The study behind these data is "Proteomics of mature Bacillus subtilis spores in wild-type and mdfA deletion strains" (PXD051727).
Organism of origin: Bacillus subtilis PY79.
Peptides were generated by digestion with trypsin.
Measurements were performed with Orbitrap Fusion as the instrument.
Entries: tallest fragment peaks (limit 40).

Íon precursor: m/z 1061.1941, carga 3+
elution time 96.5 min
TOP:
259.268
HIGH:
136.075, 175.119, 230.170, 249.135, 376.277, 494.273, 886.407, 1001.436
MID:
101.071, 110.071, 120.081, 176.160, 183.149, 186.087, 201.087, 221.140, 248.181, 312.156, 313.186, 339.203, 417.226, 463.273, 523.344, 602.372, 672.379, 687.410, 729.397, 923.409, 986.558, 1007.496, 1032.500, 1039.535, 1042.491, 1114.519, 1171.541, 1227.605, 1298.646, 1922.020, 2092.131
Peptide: [+229.1629]-LEAEGYDWIK[+229.1629]Q[+0.9840]ELGIEDETVGQEA
Confidence: 0.50
Precursor neutral mass: 3180.560 Da
Explained peaks: 101.071 immonium Q; 136.075 immonium Y; 201.087 y2-H2O; 230.170 tag ion; 672.379 b4; 729.397 b5; 1007.496 b7; 1922.020 b12; 2092.131 b14